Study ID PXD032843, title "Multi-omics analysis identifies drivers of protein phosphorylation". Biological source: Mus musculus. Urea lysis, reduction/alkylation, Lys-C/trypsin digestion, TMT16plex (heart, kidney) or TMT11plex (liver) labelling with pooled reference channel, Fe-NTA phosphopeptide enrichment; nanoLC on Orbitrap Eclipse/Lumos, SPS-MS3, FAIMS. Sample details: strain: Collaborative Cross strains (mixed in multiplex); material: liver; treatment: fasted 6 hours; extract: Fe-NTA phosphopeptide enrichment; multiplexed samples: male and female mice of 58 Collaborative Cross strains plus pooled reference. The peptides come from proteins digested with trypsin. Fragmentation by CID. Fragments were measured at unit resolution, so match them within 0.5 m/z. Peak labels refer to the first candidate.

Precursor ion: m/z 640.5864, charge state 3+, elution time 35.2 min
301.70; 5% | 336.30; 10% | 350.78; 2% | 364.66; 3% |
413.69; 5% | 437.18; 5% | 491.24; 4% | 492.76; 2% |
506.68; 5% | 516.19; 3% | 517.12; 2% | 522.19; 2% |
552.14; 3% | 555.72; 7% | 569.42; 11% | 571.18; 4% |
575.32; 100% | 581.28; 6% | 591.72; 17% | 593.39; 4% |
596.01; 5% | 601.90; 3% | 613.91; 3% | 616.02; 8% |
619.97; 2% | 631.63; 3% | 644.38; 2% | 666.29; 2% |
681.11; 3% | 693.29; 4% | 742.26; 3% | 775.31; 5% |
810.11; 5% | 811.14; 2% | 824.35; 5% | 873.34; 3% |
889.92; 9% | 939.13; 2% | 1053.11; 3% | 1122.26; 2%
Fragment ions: 437.18 y3 +FDR; 552.14 y4 +D; 681.11 y5 +E; 810.11 y6 +E; 939.13 y7 +E; 350.78 b3++ +[TMT6plex]-RFS[Phospho]; 491.24 b6++ +S[Phospho]GG; 555.72 b7++ +E; 742.26 b10++ +EED; 873.34 b12++ +FD; 1122.26 y10-H3PO4; 516.19 b2-NH3; 301.70 b3-H3PO4++; 413.69 b5-H3PO4++; 506.68 b7-H3PO4++; 571.18 b8-H3PO4++; 693.29 b10-H3PO4++; 824.35 b12-H3PO4++; 811.14 y6 iso1
Assignment: [TMT6plex]-RFS[Phospho]S[Phospho]GGEEEDFDR
Estimated confidence: high, 99%
Other contenders: none
Calculated monoisotopic mass: 1918.7339 Da
Mass error: +1.8 ppm
Backbone bonds with an ion: 7 of 12
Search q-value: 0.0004
From protein: Actin-binding LIM protein 3 (Ablim3, Q69ZX8)
Residues: 500-512
Taxon: Mus musculus
Observed mass: 1918.737 Da
Residues the ladder does not order: R1-S3, S4-G6, F11-D12